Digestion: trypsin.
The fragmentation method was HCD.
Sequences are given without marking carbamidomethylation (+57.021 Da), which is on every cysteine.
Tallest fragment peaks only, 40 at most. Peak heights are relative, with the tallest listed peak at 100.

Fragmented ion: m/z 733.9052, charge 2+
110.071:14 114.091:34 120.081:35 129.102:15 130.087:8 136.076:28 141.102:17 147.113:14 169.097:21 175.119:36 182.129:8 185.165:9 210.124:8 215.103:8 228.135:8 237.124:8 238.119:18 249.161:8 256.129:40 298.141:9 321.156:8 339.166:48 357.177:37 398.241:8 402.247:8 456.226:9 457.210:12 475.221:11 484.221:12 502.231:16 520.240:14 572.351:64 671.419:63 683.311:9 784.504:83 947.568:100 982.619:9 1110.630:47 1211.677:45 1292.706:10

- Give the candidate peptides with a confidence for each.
  #1 [Acetyl]-VNTYYIVGLQVR | 99%

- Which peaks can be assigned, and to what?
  {"947.568": "y8", "784.504": "y7", "572.351": "y5", "671.419": "y6", "339.166": "b3-H2O", "1110.630": "y9", "1211.677": "y10", "256.129": "b2", "357.177": "b3", "175.119": "y1", "114.091": "a1", "136.076": "immonium Y", "238.119": "b2-H2O", "502.231": "b4-H2O", "520.240": "b4", "228.135": "a2", "398.241": "VGLQ internal", "402.247": "y3"}

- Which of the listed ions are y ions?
  y1, y3, y5, y6, y7, y8, y9 and y10.

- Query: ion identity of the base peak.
  The peak at m/z 947.568 is y8: the last 8 residues (YIVGLQVR), charge 1+.

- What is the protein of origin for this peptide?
  Zymogen granule membrane protein 16 (ZG16, O60844), residues 56 to 67.

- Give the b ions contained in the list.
  b2, b3 and b4.